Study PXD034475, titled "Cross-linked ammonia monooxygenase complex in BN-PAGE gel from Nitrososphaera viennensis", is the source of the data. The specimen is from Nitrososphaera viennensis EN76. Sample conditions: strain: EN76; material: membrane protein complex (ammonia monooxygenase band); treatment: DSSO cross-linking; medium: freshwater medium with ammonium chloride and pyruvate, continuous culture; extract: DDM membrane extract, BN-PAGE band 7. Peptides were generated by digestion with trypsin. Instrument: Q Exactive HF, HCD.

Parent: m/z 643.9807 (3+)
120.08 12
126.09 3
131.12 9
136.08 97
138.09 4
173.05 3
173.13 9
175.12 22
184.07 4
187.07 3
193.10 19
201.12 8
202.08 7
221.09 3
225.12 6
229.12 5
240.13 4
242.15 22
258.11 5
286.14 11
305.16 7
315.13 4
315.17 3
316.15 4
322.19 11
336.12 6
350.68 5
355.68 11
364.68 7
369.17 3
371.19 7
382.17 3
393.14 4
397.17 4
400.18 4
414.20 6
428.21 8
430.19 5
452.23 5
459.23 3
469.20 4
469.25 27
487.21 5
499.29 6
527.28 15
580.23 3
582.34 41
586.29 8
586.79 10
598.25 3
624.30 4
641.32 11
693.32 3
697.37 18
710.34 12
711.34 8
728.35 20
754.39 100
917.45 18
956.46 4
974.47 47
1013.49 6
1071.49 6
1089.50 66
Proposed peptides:
#1 IQEGVNSLDGYGDIFFR (confidence 99%)
Modifications: none; Formula: C87H128N22O28; Matched intensity: 88%; Bonds covered: 15 of 16; Source protein: Acetyl-CoA/ propionyl-CoA carboxylase, carboxyltransferase subunit (accB, A0A060HG54); Residues the ladder does not order: I1-Q2
Interpreted peaks:
120.08 12 immonium F
126.09 3 unassigned
131.12 9 unassigned
136.08 97 immonium Y
138.09 4 unassigned
173.05 3 internal-DG
173.13 9 internal-SL-CO
175.12 22 y1+
184.07 4 internal-NS-H2O
187.07 3 internal-EG
193.10 19 internal-GY-CO
201.12 8 internal-SL
202.08 7 internal-NS
221.09 3 internal-GY
225.12 6 b2-NH3+
229.12 5 internal-LD
240.13 4 unassigned
242.15 22 b2+
258.11 5 internal-QE
286.14 11 internal-EGV
305.16 7 y2-NH3+
315.13 4 internal-QEG
315.17 3 internal-NSL
316.15 4 internal-SLD
322.19 11 y2+
336.12 6 internal-DGY
350.68 5 unassigned
355.68 11 unassigned
364.68 7 unassigned
369.17 3 unassigned
371.19 7 b3+
382.17 3 unassigned
393.14 4 internal-DGYG
397.17 4 unassigned
400.18 4 internal-EGVN
414.20 6 internal-QEGV
428.21 8 b4+
430.19 5 internal-NSLD
452.23 5 y3-NH3+
459.23 3 y7++
469.20 4 unassigned
469.25 27 y3+
487.21 5 unassigned
499.29 6 a5+
527.28 15 b5+
580.23 3 unassigned
582.34 41 y4+
586.29 8 unassigned
586.79 10 unassigned
598.25 3 unassigned
624.30 4 b6-NH3+
641.32 11 b6+
693.32 3 y12-H2O++
697.37 18 y5+
710.34 12 b7-H2O+
711.34 8 unassigned
728.35 20 b7+
754.39 100 y6+
917.45 18 y7+
956.46 4 b9+
974.47 47 y8+
1013.49 6 b10+
1071.49 6 y9-H2O+
1089.50 66 y9+